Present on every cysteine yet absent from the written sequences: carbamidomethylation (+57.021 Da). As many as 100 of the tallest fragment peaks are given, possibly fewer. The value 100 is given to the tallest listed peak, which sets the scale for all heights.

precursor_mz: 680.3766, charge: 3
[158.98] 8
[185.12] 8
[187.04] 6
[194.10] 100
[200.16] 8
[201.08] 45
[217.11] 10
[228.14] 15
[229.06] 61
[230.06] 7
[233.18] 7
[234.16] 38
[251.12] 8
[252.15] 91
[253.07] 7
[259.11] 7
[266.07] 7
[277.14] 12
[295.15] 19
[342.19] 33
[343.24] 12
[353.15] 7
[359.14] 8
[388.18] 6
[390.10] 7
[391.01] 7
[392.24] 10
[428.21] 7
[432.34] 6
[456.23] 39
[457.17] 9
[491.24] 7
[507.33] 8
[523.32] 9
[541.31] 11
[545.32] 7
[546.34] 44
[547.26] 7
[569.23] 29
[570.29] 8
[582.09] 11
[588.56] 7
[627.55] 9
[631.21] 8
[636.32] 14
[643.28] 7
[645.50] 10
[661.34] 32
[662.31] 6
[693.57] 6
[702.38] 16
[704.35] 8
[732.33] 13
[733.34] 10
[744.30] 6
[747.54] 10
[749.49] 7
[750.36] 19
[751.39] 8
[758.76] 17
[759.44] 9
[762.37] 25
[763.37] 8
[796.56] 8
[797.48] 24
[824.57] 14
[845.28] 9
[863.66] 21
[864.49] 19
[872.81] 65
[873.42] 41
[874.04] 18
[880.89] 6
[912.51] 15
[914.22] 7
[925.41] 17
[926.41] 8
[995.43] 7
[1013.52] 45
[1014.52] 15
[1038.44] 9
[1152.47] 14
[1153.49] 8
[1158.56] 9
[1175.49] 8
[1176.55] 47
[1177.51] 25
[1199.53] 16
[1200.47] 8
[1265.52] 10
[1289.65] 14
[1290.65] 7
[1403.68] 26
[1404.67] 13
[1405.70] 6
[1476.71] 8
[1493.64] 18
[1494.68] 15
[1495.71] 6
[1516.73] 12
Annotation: y2 +PK(+8.01) 252.15 | y3 +K(+8.01) 388.18 | y5 +TG 546.34 | y6 +D 661.34 | y7 +K(+8.01) 797.48 | y8 +D 912.51 | y9 +T 1013.52 | y9^2+ 507.33 | y10 +Y 1176.55 | y11 +L 1289.65 | y11^2+ 645.50 | y12 +N 1403.68 | y12^2+ 702.38 | y13 +I 1516.73 | y13^2+ 758.76 | y14^2+ +M 824.57 | y15^2+ +P 872.81 | b2 +TG 158.98 | b3 +K(+8.01) 295.15 | b4 +P 392.24 | b5 +M 523.32 | b6 +I 636.32 | b7 +N 750.36 | b8^2+ +L 432.34 | b13 1493.64 | b13^2+ 747.54 | y2-H2O 234.16 | y4-NH3 428.21 | y6-H2O 643.28 | y10-H2O 1158.56 | b3-H2O 277.14 | b7-H2O 732.33 | b13-NH3 1476.71 | y5 M+1 547.26 | y6 M+1 662.31 | b7 M+1 751.39 | y9 M+1 1014.52 | y10 M+1 1177.51 | y11 M+1 1290.65 | y12 M+1 1404.67 | b13 M+1 1494.68
Match: TGK(+8.01)PMINLYTDK(+8.01)DTGK(+8.01)PK(+8.01) (prob. 0.99)
Molecular formula: C64[13C]24H147N15[15N]8O28S
Theoretical neutral mass: 2038.1075 Da
Precursor error: +0.3 ppm
Matched intensity: 49%
Bond coverage: 14 of 17
Source protein: TATA-binding protein-associated factor 2N (TAF15, Q92804)
Precursor neutral mass: 2038.108 Da

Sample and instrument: Derived from Homo sapiens. Tandem mass spectra were obtained on Orbitrap Fusion. Expect fragment mass errors of up to 0.5 m/z.